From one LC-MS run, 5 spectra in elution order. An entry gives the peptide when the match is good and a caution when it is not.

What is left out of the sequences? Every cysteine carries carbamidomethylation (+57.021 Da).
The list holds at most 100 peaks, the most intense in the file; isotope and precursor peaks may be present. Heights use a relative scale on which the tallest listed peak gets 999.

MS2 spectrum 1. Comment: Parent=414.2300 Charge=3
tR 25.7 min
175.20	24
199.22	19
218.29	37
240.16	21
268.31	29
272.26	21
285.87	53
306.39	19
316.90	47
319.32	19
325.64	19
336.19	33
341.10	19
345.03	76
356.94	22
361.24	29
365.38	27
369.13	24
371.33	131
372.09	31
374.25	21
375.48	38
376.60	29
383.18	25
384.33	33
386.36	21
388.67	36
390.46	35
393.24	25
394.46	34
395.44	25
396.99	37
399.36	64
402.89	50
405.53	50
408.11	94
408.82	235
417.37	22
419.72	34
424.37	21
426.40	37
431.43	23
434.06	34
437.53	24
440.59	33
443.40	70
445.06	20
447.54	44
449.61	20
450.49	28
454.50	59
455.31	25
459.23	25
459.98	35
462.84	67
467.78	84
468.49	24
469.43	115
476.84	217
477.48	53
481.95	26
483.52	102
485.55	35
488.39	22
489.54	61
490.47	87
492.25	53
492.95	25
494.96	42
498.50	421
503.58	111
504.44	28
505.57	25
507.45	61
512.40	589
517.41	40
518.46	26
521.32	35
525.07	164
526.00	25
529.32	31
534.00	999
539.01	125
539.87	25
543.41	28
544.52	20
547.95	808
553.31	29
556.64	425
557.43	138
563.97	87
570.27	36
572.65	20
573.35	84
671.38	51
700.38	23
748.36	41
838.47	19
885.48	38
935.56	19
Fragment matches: {"218.29": "y2", "371.33": "y10(3+)", "467.78": "b8-H2O(2+)", "476.84": "b8(2+)", "483.52": "y9-H2O(2+)", "512.40": "b9(2+)", "539.01": "b10-H2O(2+)", "547.95": "b10(2+)", "556.64": "y10(2+)", "570.27": "b4", "671.38": "y7"}
Likeliest peptide: EQRRPPSTAAK (0.95)

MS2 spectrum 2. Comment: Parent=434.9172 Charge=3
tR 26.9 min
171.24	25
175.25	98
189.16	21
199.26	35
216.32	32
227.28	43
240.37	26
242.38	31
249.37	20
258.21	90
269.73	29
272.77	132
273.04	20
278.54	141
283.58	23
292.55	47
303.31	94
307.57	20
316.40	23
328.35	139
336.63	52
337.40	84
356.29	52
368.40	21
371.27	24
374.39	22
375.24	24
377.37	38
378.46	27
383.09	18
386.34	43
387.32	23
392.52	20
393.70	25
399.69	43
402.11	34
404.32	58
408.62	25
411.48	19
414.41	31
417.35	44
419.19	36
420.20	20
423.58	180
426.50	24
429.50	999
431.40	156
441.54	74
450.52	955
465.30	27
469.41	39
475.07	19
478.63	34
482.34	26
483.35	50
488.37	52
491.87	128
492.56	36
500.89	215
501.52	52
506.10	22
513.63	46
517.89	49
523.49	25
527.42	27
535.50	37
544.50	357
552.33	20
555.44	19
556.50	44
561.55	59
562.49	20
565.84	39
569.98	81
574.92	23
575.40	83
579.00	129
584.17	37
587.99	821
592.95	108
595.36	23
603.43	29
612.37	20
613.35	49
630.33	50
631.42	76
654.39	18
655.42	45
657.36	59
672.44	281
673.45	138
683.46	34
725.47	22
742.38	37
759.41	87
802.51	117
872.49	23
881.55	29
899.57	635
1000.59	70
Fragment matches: -
Likeliest peptide: not identified

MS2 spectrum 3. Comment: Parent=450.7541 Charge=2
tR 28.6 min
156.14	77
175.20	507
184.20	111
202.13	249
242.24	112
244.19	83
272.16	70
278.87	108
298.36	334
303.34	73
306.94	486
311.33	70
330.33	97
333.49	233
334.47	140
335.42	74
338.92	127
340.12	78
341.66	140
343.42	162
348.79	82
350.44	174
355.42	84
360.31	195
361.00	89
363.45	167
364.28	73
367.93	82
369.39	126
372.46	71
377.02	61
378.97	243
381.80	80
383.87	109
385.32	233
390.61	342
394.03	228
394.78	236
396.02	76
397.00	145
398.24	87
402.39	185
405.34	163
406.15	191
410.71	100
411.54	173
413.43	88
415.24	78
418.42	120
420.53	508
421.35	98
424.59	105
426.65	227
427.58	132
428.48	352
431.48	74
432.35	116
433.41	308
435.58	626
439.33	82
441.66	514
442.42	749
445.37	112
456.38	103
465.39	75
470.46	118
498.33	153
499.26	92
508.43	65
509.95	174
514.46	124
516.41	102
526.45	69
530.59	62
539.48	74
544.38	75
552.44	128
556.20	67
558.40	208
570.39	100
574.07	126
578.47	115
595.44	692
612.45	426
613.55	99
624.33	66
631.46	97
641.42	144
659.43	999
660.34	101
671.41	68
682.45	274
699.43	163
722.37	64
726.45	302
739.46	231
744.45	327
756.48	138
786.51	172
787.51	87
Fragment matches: {"175.20": "y1", "242.24": "b2", "272.16": "y2-NH3", "306.94": "b5(2+)", "441.66": "prec-H2O(2+)", "445.37": "y3", "456.38": "b4", "526.45": "y4-H2O", "544.38": "y4", "612.45": "b5", "613.55": "b5+i", "659.43": "y5", "660.34": "y5+i", "726.45": "b6"}
Likeliest peptide: LQDVRNR (0.25); else IQVDRNR (0.25)

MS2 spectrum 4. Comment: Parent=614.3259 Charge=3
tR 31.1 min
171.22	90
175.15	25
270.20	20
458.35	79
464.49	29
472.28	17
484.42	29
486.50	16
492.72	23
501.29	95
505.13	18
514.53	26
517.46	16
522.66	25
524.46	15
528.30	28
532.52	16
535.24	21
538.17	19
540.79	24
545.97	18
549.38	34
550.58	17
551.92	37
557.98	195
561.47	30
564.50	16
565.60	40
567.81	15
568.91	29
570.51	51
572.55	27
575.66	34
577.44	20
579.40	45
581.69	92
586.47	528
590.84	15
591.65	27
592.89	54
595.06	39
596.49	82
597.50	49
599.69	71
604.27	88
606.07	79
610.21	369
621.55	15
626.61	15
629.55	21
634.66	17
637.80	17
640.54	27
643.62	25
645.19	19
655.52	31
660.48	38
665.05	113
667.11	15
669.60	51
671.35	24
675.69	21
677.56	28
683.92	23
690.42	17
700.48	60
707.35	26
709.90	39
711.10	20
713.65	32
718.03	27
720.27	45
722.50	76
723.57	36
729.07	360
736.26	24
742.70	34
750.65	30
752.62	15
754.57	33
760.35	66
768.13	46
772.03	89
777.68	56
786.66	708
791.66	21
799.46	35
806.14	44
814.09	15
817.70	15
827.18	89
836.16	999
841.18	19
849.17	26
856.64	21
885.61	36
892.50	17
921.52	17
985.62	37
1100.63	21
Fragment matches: {"171.22": "b2", "270.20": "b3", "586.47": "b12(2+)", "665.05": "y12(2+)", "729.07": "y14(2+)", "786.66": "y15(2+)", "799.46": "b9", "827.18": "y16-H2O(2+)", "836.16": "y16(2+)", "885.61": "y17(2+)"}
Likeliest peptide: AVVDGASQADTRRPAAQK (0.95)

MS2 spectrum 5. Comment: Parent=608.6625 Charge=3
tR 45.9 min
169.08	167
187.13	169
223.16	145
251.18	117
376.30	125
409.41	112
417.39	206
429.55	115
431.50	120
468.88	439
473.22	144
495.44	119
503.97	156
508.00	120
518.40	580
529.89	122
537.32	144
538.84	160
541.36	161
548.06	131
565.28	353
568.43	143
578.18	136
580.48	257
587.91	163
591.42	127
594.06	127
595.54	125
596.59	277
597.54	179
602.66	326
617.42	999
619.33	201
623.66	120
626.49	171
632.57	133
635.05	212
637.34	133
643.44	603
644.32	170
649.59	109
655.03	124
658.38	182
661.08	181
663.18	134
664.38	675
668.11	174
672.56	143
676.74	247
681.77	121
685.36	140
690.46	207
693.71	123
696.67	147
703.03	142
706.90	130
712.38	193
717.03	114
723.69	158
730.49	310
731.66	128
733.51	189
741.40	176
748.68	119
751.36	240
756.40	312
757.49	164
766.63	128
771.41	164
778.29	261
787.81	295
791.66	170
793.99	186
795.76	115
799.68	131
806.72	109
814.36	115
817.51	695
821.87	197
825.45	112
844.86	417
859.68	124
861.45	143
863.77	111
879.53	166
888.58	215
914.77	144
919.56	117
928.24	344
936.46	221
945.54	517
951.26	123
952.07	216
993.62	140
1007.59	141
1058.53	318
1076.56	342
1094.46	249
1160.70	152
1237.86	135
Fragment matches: -
Likeliest peptide: no peptide assigned

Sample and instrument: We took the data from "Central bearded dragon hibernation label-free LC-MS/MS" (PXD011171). In terms of species, the sample is from Pogona vitticeps. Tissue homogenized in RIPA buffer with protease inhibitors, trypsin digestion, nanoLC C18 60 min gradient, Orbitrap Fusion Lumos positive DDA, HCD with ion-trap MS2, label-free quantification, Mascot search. Enzyme: trypsin. For these measurements the instrument was Orbitrap Fusion Lumos. Fragments were measured at unit resolution, so match them within 0.5 m/z.